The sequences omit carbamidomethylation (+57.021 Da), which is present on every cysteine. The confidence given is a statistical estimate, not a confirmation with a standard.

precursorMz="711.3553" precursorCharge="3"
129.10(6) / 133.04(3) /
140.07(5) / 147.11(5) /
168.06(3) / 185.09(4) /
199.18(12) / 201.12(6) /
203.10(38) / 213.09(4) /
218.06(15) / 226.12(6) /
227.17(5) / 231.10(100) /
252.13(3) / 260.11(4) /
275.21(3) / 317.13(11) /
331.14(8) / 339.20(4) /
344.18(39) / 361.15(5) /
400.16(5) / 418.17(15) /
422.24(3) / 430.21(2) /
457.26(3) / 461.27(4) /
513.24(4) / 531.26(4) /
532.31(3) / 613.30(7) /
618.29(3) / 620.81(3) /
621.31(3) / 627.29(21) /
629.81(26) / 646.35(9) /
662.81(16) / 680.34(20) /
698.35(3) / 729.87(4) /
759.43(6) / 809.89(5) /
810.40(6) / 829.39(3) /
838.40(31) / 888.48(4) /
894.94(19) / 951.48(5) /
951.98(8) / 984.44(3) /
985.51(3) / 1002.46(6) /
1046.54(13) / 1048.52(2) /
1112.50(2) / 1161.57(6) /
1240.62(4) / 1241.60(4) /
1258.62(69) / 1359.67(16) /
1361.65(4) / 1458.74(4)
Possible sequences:
  TEIIGCVTPDGTEINAGEKK, probability 0.99
Calculated monoisotopic mass: 2131.0467 Da
Precursor error: -1.2 ppm
Explained intensity: 82%
Bonds covered: 16 of 19
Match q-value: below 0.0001
Interpreted peaks: y1 at 147.11, y2 at 275.21, y4 at 461.27, y5 at 532.31, y6 at 646.35, y7 at 759.43, y8 at 888.48, y10 at 1046.54, y11 at 1161.57, y12 at 1258.62, y12++ at 629.81, y13 at 1359.67, y13++ at 680.34, y14 at 1458.74, y14++ at 729.87, y15++ at 809.89, y16++ at 838.40, y17++ at 894.94, y18++ at 951.48, b2 at 231.10, b3 at 344.18, b4 at 457.26, y1-H2O at 129.10, y12-H2O at 1240.62, y12-NH3 at 1241.60, y12-H2O++ at 620.81, y16-H2O++ at 829.39, b2-H2O at 213.09, a2 at 203.10, int. II-CO at 199.18, int. VT at 201.12, int. GC at 218.06, int. II at 227.17, int. CV at 260.11, int. GCV at 317.13, int. IGC at 331.14, int. CVT at 361.15, int. GCVT at 418.17, int. IGCV at 430.21, immonium C(cam) at 133.04, y12-H2O++ 13C at 621.31, y18++ 13C at 951.98

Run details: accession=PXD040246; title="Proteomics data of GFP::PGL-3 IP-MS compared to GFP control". Sample: Caenorhabditis elegans. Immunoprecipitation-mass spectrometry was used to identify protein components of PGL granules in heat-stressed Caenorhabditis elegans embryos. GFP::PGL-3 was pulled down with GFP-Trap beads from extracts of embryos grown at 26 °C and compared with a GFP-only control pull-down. Recorded for this sample: material: embryos; treatment: heat stress (26 °C); extract: GFP-Trap immunoprecipitation. enzyme=trypsin. Instrument and fragmentation method: Orbitrap Exploris 480, HCD.